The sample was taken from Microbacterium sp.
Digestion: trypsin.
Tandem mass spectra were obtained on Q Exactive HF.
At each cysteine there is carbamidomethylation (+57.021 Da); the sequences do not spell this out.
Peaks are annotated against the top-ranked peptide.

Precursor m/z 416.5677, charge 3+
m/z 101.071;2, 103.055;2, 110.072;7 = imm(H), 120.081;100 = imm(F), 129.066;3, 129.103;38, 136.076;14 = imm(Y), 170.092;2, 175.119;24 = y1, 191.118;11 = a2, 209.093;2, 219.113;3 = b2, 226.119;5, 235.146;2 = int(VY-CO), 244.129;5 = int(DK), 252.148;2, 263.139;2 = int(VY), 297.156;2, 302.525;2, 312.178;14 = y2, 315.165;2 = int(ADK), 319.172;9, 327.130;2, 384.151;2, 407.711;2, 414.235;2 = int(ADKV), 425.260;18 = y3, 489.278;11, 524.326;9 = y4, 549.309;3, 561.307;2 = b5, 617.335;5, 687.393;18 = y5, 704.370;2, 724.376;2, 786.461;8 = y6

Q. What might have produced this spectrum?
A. FADKVYVIHR
Confidence: 0.99